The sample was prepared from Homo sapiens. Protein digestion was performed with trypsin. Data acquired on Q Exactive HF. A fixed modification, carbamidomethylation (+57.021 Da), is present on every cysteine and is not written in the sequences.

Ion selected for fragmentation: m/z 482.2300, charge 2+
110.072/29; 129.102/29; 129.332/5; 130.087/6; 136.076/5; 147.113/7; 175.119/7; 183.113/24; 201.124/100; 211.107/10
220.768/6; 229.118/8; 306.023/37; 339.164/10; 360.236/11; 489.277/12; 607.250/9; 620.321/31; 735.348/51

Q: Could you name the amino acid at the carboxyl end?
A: K = lysine.

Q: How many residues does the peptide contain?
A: The peptide has 8 residues.

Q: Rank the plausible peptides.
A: DLDMEGRK
Match confidence: secure, 99%

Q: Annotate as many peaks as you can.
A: y1-H2O 129.102; y1-NH3 130.087; y1 147.113; a2 201.124; b2-H2O 211.107; b2 229.118; y3 360.236; y4 489.277; y5 620.321; y6 735.348

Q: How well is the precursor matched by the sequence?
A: The mass error is -3.8 ppm, as the calculated m/z is 482.2318.

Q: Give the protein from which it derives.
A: Phosphatidylcholine transfer protein (PCTP, Q9UKL6), residues 122 to 129.